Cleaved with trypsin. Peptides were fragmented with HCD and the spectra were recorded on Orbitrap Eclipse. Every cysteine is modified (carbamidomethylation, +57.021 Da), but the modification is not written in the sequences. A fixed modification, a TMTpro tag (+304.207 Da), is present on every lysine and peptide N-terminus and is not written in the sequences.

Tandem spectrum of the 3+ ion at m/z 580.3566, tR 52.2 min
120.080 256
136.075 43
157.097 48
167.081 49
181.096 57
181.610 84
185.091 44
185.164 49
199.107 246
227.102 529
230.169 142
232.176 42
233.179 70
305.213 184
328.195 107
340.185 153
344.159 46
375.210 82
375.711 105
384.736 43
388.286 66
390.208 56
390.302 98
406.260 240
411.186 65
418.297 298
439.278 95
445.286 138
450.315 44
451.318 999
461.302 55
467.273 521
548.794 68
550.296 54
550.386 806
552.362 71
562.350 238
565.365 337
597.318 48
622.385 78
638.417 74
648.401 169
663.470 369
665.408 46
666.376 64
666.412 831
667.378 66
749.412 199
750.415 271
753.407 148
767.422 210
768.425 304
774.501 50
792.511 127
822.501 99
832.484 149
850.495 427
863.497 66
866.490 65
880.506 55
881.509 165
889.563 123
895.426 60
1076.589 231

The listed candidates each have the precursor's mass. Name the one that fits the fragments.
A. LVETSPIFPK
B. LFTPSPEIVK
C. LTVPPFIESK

B
Matched b and y ions: 2 for A, 11 for B and 2 for C.

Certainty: 99%
Identified fragments: 120.080 -> immonium F | 157.097 -> internal PS-CO | 167.081 -> internal PS-H2O | 181.096 -> internal TP-H2O | 185.091 -> internal PS | 199.107 -> internal TP | 227.102 -> internal PE | 305.213 -> tag ion | 340.185 -> internal PEI | 390.302 -> a1 | 411.186 -> internal PSPE | 418.297 -> b1 | 445.286 -> y5^2+ | 451.318 -> y1 | 550.386 -> y2 | 565.365 -> b2 | 638.417 -> a3 | 648.401 -> b3-H2O | 663.470 -> y3 | 666.412 -> b3 | 774.501 -> y4-H2O | 792.511 -> y4 | 822.501 -> a5 | 832.484 -> b5-H2O | 850.495 -> b5 | 889.563 -> y5 | 1076.589 -> b7